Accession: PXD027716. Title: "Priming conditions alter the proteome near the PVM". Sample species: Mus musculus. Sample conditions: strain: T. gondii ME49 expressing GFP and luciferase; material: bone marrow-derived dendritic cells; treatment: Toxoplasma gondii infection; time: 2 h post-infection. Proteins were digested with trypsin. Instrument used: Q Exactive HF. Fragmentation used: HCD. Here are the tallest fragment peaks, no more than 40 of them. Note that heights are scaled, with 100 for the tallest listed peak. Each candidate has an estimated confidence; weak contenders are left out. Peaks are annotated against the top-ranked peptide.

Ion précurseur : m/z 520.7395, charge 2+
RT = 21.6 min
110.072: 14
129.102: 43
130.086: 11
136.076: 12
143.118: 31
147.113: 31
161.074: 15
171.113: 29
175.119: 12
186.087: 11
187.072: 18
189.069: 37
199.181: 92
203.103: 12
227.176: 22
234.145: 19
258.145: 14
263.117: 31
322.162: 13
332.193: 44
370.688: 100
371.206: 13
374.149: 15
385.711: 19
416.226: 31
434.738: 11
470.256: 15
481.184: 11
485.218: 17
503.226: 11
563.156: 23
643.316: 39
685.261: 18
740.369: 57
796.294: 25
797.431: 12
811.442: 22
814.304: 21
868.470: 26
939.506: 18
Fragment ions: 147.113 (y1+ +K); 234.145 (y2+ +S); 371.206 (y3+ +H); 685.261 (y5+ +YC[Trioxidation]); 814.304 (y6+ +E); 227.176 (b2+ +LI); 129.102 (y1-H2O+); 130.086 (y1-NH3+); 796.294 (y6-H2O+); 199.181 (a2+); 110.072 (imm. H); 136.076 (imm. Y)
Top candidate: LIEYC[Trioxidation]HSK
How sure: 0.90
Elemental formula: C44H69N11O16S
Monoisotopic mass: 1039.4644 Da
Intensity explained: 32%
Bond coverage: 5 of 7
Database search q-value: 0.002
From protein: Aldo-keto reductase family 1 member B1 (Akr1b1, P45376)
Protein's organism: Mus musculus
Order not shown by the fragments: Y4-C5